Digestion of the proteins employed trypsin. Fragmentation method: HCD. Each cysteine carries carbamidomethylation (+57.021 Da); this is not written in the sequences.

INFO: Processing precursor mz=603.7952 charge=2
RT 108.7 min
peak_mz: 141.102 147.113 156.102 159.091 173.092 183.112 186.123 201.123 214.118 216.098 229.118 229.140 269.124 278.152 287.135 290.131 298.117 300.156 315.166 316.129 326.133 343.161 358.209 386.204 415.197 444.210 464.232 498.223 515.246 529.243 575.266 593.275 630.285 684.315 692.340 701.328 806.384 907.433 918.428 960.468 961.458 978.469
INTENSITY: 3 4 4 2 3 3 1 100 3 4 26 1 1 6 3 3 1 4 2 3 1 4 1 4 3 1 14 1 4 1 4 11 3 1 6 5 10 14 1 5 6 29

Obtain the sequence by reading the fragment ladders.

Precursor m/z = 603.7952, charge = 2+, neutral mass = 1205.576 Da.

Reading from the C-terminal end, the y series starts at water plus a proton (19.018):
y1 147.113: +128.095 = K
y2 278.152: +131.039 = M
y3 464.232: +186.080 = W
y4 593.275: +129.043 = E
y5 692.340: +99.065 = V
y6 806.384: +114.044 = N
y7 907.433: +101.049 = T
y8 978.469: +71.036 = A
MH+ exceeds the last y ion by 228.11, corresponding to possibly D + L/I, or E + V

b ions in order from the N-terminus, measured from a proton (1.007):
b2 229.118: +228.111 = possibly D + L/I, or E + V, or M + P
b3 300.156: +71.038 = A
b5 515.246: +215.090 = possibly N + T, or Q + S

Partial sequence: {228.111}ATNVEWMK.

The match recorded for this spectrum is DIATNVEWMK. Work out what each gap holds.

DI weighs 228.111, for the gap of 228.111.
Calculated mass 1205.575 Da; observed 1205.576 Da.

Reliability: firm
Annotation: 147.11 y1+, 159.09 imm W, 173.09 internal-AT, 186.12 internal-NV-CO, 201.12 a2+, 214.12 internal-NV, 216.10 internal-TN, 229.12 b2+, 269.12 internal-ATN-H2O, 278.15 y2+, 287.14 internal-ATN, 298.12 internal-EW-H2O, 300.16 b3+, 315.17 internal-TNV, 316.13 internal-EW, 343.16 internal-NVE, 386.20 internal-ATNV, 415.20 internal-VEW, 444.21 internal-TNVE, 464.23 y3+, 498.22 b5-NH3+, 515.25 b5+, 529.24 internal-NVEW, 575.27 y4-H2O+, 593.28 y4+, 692.34 y5+, 806.38 y6+, 907.43 y7+, 960.47 y8-H2O+, 978.47 y8+